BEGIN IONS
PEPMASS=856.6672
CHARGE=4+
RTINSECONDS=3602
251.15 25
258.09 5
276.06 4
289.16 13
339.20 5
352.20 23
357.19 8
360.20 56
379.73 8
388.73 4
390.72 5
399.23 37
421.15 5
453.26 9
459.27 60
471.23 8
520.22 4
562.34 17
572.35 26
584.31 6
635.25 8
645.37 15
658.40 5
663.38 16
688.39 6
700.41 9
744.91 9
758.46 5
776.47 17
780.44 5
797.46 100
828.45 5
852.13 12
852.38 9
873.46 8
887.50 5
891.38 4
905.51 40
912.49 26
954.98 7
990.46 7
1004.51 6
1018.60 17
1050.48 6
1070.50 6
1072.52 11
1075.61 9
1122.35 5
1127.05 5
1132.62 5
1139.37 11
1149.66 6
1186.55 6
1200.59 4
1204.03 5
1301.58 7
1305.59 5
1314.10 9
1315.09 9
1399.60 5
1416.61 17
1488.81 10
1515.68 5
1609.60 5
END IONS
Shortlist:
1. HLTPITLELGGK[GG]NPC[Carbamidomethyl]YVDDNC[Carbamidomethyl]DPQIVANR (firm, 99%)
Elemental formula: C145H231N43O49S2
Error: +1.5 ppm
Share of listed intensity explained: 86%
Backbone bonds with an ion: 23 of 28
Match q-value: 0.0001
Observed mass: 3422.640 Da
Identified fragments:
289.16: y2+
360.20: y3+
459.27: y4+
572.35: y5+
700.41: y6+
797.46: y7+
399.23: y7++
912.49: y8+
1072.52: y9+
1186.55: y10+
1301.58: y11+
1416.61: y12+
1515.68: y13+
251.15: b2+
352.20: b3+
562.34: b5+
663.38: b6+
776.47: b7+
388.73: b7++
905.51: b8+
453.26: b8++
1018.60: b9+
1075.61: b10+
1132.62: b11+
1488.81: b13+
744.91: b13++
873.46: b15++
954.98: b16++
1004.51: b17++
1314.10: b22++
780.44: y7-NH3+
390.72: y7-NH3++
1399.60: y12-NH3+
645.37: b6-H2O+
758.46: b7-H2O+
379.73: b7-H2O++
887.50: b8-H2O+
1305.59: b22-NH3++
258.09: internal-PC[Carbamidomethyl]
276.06: internal-C[Carbamidomethyl]D
339.20: internal-PQI
357.19: internal-K[GG]N
421.15: internal-PC[Carbamidomethyl]Y
471.23: internal-GGK[GG]N
520.22: internal-PC[Carbamidomethyl]YV
635.25: internal-PC[Carbamidomethyl]YVD

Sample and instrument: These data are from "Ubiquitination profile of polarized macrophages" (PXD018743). The analysed material came from Mus musculus. Conditions of this sample: material: macrophages; treatment: interleukin-4; extract: K-ε-GG ubiquitin remnant peptide enrichment. Protease used: trypsin. These are HCD spectra acquired on Q Exactive.